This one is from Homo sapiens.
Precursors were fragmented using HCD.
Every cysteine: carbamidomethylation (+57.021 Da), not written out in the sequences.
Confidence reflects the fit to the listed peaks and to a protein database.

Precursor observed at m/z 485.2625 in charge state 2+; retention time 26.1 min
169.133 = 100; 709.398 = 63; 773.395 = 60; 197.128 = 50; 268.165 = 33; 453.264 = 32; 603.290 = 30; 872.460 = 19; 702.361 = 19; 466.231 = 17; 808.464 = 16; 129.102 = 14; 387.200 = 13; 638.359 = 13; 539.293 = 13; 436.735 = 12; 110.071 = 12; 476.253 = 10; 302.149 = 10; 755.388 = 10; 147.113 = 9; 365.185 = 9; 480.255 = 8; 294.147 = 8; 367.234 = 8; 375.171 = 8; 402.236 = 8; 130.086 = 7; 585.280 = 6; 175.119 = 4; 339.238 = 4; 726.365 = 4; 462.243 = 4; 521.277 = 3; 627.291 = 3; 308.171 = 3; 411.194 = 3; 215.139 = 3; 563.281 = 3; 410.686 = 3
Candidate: PVAVHTAM(+15.99)K
Confidence in the match: 0.99
Cleavages seen: 8 of 8; Protein: Porphobilinogen deaminase (HMBS, P08397); Residues: 264-272; Stretches of unproven order: none
Labelled peaks: 147.113 (y(1)), 294.147 (y(2)), 365.185 (y(3)), 466.231 (y(4)), 603.290 (y(5)), 302.149 (y(5)^2), 702.361 (y(6)), 773.395 (y(7)), 387.200 (y(7)^2), 872.460 (y(8)), 436.735 (y(8)^2), 197.128 (b(2)), 268.165 (b(3)), 367.234 (b(4)), 129.102 (y(1)-H2O), 130.086 (y(1)-NH3), 402.236 (y(4)-CH4SO), 539.293 (y(5)-CH4SO), 585.280 (y(5)-H2O), 638.359 (y(6)-CH4SO), 709.398 (y(7)-CH4SO), 755.388 (y(7)-H2O), 808.464 (y(8)-CH4SO), 169.133 (a(2)), 339.238 (a(4)), 453.264 (precursor-CH4SO^2), 476.253 (precursor-H2O^2), 308.171 (int(AVH)), 110.071 (imm H)